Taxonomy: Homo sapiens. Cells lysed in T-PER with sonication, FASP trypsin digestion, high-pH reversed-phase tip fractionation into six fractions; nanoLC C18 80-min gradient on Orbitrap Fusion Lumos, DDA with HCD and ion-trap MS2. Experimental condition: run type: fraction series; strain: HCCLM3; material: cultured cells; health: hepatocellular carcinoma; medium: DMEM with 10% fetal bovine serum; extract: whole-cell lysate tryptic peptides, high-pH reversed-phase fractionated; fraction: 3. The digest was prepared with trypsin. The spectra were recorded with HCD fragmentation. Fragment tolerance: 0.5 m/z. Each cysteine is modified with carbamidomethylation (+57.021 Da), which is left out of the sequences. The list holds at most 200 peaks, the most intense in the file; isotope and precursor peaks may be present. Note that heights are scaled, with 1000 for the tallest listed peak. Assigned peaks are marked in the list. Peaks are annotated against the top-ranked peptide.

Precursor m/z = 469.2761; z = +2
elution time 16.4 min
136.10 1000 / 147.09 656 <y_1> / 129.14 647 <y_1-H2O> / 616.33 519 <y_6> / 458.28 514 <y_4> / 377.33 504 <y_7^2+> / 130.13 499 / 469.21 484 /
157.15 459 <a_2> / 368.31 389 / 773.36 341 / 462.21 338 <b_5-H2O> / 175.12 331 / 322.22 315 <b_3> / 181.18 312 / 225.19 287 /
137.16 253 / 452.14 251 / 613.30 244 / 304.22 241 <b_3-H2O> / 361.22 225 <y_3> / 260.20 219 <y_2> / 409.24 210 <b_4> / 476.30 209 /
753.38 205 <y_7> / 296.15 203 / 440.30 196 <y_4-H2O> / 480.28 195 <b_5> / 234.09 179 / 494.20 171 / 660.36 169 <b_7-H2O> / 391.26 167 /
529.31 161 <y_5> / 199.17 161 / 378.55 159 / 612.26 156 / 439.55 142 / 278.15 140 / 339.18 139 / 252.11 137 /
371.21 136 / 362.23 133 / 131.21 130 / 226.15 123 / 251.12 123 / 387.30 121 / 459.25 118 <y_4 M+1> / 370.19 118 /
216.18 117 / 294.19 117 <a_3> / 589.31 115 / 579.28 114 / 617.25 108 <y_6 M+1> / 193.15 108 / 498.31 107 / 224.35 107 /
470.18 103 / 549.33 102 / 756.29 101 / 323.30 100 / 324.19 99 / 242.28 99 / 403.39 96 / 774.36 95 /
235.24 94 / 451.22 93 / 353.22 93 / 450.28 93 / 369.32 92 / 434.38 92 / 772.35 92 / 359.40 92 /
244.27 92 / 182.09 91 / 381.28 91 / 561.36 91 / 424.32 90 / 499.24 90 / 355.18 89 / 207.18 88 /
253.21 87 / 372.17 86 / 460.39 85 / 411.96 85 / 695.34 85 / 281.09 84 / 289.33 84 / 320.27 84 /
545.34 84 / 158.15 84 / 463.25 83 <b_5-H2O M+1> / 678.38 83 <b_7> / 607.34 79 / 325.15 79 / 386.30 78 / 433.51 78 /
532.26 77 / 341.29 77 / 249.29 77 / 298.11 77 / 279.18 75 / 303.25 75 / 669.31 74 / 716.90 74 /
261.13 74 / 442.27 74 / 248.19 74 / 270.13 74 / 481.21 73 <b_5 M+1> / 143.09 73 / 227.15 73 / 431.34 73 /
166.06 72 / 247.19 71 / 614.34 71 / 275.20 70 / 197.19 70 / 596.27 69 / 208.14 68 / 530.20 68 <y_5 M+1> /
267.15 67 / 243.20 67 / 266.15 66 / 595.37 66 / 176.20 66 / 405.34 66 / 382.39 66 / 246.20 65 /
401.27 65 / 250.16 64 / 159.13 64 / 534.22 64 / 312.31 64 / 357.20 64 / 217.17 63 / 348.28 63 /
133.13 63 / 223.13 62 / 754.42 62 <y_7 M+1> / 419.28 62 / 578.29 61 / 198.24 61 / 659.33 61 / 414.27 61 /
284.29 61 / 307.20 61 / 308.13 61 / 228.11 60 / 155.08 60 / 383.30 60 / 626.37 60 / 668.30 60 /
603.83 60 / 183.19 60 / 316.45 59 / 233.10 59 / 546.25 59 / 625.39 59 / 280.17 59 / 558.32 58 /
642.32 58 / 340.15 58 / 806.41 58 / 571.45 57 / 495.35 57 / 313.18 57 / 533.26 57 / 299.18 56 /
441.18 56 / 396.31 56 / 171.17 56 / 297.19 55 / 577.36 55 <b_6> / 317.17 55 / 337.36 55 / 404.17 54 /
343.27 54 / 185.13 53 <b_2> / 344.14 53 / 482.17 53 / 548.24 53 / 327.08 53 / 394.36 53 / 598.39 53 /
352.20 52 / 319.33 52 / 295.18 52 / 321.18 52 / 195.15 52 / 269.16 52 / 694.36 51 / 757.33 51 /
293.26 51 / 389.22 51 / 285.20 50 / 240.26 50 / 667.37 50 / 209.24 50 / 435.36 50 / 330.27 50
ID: AIHSAPTIK - 99%
Modifications: none
Share of listed intensity explained: 27%
Cleavages seen: 7 of 8
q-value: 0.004
Source protein: HEAT repeat-containing protein 5B (HEATR5B, Q9P2D3)
Species: Homo sapiens
Stretches of unproven order: A1-I2